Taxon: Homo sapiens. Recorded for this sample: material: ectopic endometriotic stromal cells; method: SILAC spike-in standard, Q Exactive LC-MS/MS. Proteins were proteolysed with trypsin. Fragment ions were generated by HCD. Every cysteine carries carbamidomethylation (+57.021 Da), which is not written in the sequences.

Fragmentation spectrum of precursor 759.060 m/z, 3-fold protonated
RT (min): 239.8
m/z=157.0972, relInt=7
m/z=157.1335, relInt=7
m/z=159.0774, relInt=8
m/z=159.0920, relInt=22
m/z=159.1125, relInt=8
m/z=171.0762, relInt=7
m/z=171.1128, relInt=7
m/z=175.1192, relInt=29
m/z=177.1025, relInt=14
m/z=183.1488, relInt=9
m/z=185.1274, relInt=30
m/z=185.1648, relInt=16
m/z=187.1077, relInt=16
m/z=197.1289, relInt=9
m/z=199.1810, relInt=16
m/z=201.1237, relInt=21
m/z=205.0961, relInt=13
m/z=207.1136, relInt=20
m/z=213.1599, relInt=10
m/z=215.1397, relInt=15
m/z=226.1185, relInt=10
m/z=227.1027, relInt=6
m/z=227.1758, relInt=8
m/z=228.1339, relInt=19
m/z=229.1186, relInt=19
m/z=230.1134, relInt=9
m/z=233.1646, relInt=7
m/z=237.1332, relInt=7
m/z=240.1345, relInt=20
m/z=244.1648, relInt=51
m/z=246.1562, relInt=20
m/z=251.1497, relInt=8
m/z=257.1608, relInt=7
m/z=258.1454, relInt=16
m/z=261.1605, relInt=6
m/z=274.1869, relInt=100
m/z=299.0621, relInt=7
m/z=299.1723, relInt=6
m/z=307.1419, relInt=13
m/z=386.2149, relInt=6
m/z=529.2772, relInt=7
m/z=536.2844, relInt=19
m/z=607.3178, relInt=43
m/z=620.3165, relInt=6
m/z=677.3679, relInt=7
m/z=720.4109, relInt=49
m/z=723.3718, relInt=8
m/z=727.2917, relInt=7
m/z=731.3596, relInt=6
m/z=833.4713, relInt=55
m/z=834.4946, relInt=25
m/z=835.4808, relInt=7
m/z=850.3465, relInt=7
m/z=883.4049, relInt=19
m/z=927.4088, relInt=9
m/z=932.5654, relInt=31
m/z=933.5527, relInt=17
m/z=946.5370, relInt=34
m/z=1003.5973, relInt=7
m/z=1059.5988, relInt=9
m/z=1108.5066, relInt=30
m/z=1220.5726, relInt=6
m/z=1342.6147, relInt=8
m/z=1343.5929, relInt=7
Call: ASVMLEHDPQYAVILAFDVR at M+1 90%
Elemental formula: C103H160N26O30S
Calculated monoisotopic mass: 2273.1514 Da
Matched intensity: 37%
From protein: Eukaryotic translation initiation factor 5B (EIF5B, O60841)
Protein positions: 1021-1040
Order taken from the database: A1-S2, M4-D8, P9-Q10, V13-I14, F17-D18
Ions assigned:
m/z=157.0972, relInt=7, assignment=?
m/z=157.1335, relInt=7, assignment=?
m/z=159.0774, relInt=8, assignment=b2
m/z=159.0920, relInt=22, assignment=?
m/z=159.1125, relInt=8, assignment=?
m/z=171.0762, relInt=7, assignment=?
m/z=171.1128, relInt=7, assignment=?
m/z=175.1192, relInt=29, assignment=y1
m/z=177.1025, relInt=14, assignment=?
m/z=183.1488, relInt=9, assignment=?
m/z=185.1274, relInt=30, assignment=?
m/z=185.1648, relInt=16, assignment=?
m/z=187.1077, relInt=16, assignment=?
m/z=197.1289, relInt=9, assignment=?
m/z=199.1810, relInt=16, assignment=?
m/z=201.1237, relInt=21, assignment=?
m/z=205.0961, relInt=13, assignment=?
m/z=207.1136, relInt=20, assignment=?
m/z=213.1599, relInt=10, assignment=?
m/z=215.1397, relInt=15, assignment=?
m/z=226.1185, relInt=10, assignment=?
m/z=227.1027, relInt=6, assignment=?
m/z=227.1758, relInt=8, assignment=?
m/z=228.1339, relInt=19, assignment=?
m/z=229.1186, relInt=19, assignment=?
m/z=230.1134, relInt=9, assignment=?
m/z=233.1646, relInt=7, assignment=?
m/z=237.1332, relInt=7, assignment=?
m/z=240.1345, relInt=20, assignment=b3-H2O
m/z=244.1648, relInt=51, assignment=?
m/z=246.1562, relInt=20, assignment=?
m/z=251.1497, relInt=8, assignment=?
m/z=257.1608, relInt=7, assignment=y2-NH3
m/z=258.1454, relInt=16, assignment=b3
m/z=261.1605, relInt=6, assignment=?
m/z=274.1869, relInt=100, assignment=y2
m/z=299.0621, relInt=7, assignment=?
m/z=299.1723, relInt=6, assignment=?
m/z=307.1419, relInt=13, assignment=?
m/z=386.2149, relInt=6, assignment=?
m/z=529.2772, relInt=7, assignment=?
m/z=536.2844, relInt=19, assignment=y4
m/z=607.3178, relInt=43, assignment=y5
m/z=620.3165, relInt=6, assignment=?
m/z=677.3679, relInt=7, assignment=?
m/z=720.4109, relInt=49, assignment=y6
m/z=723.3718, relInt=8, assignment=?
m/z=727.2917, relInt=7, assignment=?
m/z=731.3596, relInt=6, assignment=?
m/z=833.4713, relInt=55, assignment=?
m/z=834.4946, relInt=25, assignment=?
m/z=835.4808, relInt=7, assignment=?
m/z=850.3465, relInt=7, assignment=?
m/z=883.4049, relInt=19, assignment=b8
m/z=927.4088, relInt=9, assignment=?
m/z=932.5654, relInt=31, assignment=y8
m/z=933.5527, relInt=17, assignment=?
m/z=946.5370, relInt=34, assignment=?
m/z=1003.5973, relInt=7, assignment=y9
m/z=1059.5988, relInt=9, assignment=?
m/z=1108.5066, relInt=30, assignment=b10
m/z=1220.5726, relInt=6, assignment=?
m/z=1342.6147, relInt=8, assignment=b12
m/z=1343.5929, relInt=7, assignment=?